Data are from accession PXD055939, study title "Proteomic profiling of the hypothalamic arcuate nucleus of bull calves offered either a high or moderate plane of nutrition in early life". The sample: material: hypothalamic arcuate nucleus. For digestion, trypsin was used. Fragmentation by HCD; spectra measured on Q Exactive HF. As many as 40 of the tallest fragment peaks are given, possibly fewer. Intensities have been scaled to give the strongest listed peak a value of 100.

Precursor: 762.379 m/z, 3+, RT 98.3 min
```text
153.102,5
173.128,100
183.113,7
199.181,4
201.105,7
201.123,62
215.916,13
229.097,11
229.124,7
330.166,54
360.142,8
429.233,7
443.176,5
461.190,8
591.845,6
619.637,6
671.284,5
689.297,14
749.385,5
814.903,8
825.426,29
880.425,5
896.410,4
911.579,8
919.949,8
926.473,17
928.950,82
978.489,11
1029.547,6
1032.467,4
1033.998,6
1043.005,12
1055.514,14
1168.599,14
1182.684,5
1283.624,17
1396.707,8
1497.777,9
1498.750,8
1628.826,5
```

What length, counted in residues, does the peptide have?
19 amino acid residues.

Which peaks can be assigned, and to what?
y6 at 825.426, y7 at 926.473, y8 at 1055.514, y9 at 1168.599, y10 at 1283.624, y11 at 1396.707, y12(2+) at 749.385, y13(2+) at 814.903, y14(2+) at 880.425, y15(2+) at 928.950, y16(2+) at 978.489, y17(2+) at 1043.005, b2 at 201.123, b3 at 330.166, b4 at 429.233, y15-H2O(2+) at 919.949, y17-H2O(2+) at 1033.998, b2-H2O at 183.113, a2 at 173.128, PMM internal at 360.142, PMMT internal at 461.190, PMMTLD internal at 689.297

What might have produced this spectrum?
{"TVEVPMMTLDLETPYFRDK": "99%"}

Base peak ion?
Ion a2 is the peak at m/z 173.128: the first 2 residues (TV), charge 1+, minus CO.

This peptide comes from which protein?
Serpin A3-5 (SERPINA3-5, A2I7N1), residues 232 to 250.

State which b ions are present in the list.
b2, b3 and b4.

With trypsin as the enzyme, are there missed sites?
Yes, 1: after R17.